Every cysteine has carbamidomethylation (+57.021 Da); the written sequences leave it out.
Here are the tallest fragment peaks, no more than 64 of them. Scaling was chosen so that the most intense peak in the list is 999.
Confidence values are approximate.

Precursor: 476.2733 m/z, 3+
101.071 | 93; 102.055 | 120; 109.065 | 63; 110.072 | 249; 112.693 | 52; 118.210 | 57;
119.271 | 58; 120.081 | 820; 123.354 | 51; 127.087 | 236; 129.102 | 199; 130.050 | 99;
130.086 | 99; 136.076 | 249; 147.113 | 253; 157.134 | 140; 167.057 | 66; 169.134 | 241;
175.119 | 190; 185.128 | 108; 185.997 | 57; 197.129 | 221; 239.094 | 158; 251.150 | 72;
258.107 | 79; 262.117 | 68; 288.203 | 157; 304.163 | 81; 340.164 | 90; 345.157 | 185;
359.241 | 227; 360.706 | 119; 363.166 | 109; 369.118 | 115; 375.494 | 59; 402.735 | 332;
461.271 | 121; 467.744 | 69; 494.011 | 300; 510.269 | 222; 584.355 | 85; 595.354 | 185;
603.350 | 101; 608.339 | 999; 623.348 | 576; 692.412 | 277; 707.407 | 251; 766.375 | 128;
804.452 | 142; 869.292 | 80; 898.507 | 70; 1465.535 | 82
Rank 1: TTHLGLPVFNTVK
Confidence: very high
Not ruled out: none
Elemental formula: C66H107N17O18 | Calculated mass: 1425.7980 Da | Error: +0.0 ppm | Explained intensity: 60% | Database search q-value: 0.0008 | Protein: Succinate--CoA ligase [ADP-forming] subunit alpha (sucD, Q51567) | Neutral mass: 1425.798 Da
Labelled peaks:
- imm H, 110.072
- imm F, 120.081
- y1-18, 129.102
- y1-17, 130.086
- y1, 147.113
- int. PV-28, 169.134
- int. PV, 197.129
- int. HL, 251.150
- int. FN, 262.117
- b3, 340.164
- int. FNT-18, 345.157
- b7(2+), 360.706
- int. FNT, 363.166
- y7(2+), 402.735
- y4, 461.271
- b5, 510.269
- a6, 595.354
- y5, 608.339
- b6, 623.348
- y6, 707.407
- y7, 804.452

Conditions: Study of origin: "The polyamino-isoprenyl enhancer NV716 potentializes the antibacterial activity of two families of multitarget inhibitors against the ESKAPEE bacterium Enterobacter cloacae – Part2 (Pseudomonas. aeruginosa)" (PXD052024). Sampled organism(s): Pseudomonas aeruginosa BWHPSA046. The sample: strain: PAO1; material: total cell lysate; extract: streptavidin enrichment of desthiobiotin-clicked proteins. The peptides result from digestion with trypsin. Instrument for these spectra: Q Exactive Plus. Charge deconvolution was applied to those fragments whose charge was readable.